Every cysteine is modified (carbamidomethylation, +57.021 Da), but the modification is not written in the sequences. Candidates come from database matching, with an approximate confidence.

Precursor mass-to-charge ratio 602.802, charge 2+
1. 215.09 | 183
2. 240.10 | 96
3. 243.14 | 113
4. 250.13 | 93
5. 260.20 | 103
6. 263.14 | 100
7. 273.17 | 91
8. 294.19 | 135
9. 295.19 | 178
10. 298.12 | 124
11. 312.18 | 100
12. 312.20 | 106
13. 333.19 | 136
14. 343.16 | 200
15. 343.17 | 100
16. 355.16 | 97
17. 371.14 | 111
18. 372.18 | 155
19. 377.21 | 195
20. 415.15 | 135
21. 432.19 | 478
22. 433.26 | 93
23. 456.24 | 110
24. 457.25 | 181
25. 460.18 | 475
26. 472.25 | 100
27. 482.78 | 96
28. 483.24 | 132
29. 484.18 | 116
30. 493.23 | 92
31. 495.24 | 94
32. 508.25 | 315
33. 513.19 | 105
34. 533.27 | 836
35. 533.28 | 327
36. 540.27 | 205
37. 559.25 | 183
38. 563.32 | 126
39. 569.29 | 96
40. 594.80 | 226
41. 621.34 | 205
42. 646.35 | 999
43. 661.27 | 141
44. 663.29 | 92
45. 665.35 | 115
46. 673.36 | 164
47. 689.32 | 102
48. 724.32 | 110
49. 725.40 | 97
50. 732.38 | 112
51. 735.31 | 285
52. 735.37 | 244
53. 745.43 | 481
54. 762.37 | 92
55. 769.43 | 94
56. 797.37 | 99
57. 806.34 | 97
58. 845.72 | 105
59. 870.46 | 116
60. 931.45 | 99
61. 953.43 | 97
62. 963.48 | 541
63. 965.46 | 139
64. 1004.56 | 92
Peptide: [Gln->pyro-Glu]-QAGGYVIAEGTR
ID confidence: high, 90%
Competing matches: n/a
Theoretical neutral mass: 1203.5884 Da
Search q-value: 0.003
Neutral mass: 1203.589 Da
Ion assignments:
b3 240.10
y3 333.19
a5 432.19
b5 460.18
y5 533.27
b6 559.25
y6 646.35
y7 745.43

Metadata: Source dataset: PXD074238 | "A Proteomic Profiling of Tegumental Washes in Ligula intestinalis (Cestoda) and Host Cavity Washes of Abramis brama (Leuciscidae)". Conditions of this sample: extract: PBS wash with protease inhibitors. Protein cleavage by trypsin. Source instrument: timsTOF Pro.